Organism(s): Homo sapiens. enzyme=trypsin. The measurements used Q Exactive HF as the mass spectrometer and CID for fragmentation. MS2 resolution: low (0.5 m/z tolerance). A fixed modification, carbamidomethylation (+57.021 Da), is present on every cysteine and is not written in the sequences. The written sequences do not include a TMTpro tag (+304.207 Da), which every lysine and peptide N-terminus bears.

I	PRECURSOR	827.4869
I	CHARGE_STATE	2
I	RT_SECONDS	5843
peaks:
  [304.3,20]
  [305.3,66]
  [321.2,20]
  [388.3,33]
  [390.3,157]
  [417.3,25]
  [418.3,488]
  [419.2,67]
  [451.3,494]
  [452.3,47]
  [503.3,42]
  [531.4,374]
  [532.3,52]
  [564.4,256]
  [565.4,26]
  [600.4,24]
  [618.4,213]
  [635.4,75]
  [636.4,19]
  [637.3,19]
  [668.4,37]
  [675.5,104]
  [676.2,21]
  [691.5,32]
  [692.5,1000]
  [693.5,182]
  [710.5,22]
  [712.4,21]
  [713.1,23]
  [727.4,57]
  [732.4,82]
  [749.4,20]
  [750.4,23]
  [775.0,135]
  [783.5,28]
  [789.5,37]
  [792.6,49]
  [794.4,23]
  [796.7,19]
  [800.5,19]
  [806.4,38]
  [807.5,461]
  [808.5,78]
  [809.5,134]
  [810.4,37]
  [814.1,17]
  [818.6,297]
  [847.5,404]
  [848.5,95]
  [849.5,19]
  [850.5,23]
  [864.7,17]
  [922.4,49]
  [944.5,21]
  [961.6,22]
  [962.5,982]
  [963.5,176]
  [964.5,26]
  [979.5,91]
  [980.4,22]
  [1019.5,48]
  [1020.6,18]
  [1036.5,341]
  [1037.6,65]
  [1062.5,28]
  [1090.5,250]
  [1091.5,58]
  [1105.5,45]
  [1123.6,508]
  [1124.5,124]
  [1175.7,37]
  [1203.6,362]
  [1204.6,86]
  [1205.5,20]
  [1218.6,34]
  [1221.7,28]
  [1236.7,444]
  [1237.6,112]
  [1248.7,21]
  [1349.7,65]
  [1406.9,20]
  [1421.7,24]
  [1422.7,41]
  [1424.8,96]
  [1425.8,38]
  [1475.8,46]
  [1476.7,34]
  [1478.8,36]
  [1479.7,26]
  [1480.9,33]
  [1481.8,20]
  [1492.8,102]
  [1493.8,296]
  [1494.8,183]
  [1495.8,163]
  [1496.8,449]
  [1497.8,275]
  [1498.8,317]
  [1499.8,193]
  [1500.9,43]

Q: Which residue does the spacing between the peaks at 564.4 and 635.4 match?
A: Taking the difference yields 71.0, in agreement with alanine (A), residue mass 71.0.

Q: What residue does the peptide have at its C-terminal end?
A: Lysine, symbol K.

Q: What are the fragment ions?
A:
390.3 a1
418.3 b1
419.2 b1 isotope
451.3 y1
452.3 y1 isotope
503.3 a2
531.4 b2
532.3 b2 isotope
564.4 y2
565.4 y2 isotope
600.4 b3-H2O
618.4 b3
635.4 y3
636.4 y3 isotope
675.5 b4
692.5 y4
693.5 y4 isotope
732.4 b5
789.5 y5-H2O
807.5 y5
808.5 y5 isotope
818.6 p-H2O++
847.5 b6
848.5 b6 isotope
922.4 y6
944.5 b7-H2O
961.6 y7-H2O
962.5 b7
963.5 b7 isotope
979.5 y7
980.4 y7 isotope
1036.5 y8
1037.6 y8 isotope
1062.5 a9
1090.5 b9
1091.5 b9 isotope
1105.5 y9-H2O
1123.6 y9
1124.5 y9 isotope
1175.7 a10
1203.6 b10
1204.6 b10 isotope
1218.6 y10-H2O
1236.7 y10
1237.6 y10 isotope

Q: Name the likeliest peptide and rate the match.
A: LLSGGDDGALK
Match confidence: 0.99